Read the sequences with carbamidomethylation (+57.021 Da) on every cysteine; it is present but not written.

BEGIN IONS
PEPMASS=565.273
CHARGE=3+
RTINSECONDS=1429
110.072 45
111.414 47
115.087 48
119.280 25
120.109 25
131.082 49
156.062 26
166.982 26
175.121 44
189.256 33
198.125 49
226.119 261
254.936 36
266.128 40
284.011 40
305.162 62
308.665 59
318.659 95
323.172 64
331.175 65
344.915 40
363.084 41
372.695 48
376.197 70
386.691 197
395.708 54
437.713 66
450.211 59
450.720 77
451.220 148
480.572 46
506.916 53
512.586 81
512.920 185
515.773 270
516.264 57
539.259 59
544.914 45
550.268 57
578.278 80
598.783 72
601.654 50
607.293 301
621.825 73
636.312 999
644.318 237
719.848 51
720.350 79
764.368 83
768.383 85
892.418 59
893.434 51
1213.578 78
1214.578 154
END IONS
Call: ASPPQPSHQQPYNSR
Certainty: confident, 99%
Modifications: none | Protein: ELL-associated factor 1 (EAF1, Q96JC9) | Protein's organism: Homo sapiens | Observed mass: 1692.797 Da
Peak identities:
- 110.07: imm H
- 131.08: a2
- 175.12: y1
- 198.13: int. PQ-CO
- 226.12: int. PQ
- 266.13: int. HQ
- 318.66: y5^2
- 323.17: int. PPQ
- 376.20: y3
- 437.71: y7-H2O^2
- 450.21: int. QPSH
- 512.59: y13^3
- 539.26: y4
- 578.28: b11^2
- 598.78: y10-NH3^2
- 607.29: y10^2
- 636.31: y5
- 644.32: int. PPQPSH
- 719.85: y12^2
- 720.35: y12^2 isotope
- 764.37: y6
- 768.38: y13^2
- 892.42: y7
- 1213.58: y10

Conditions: The sample was taken from Homo sapiens. Fragmentation technique: HCD.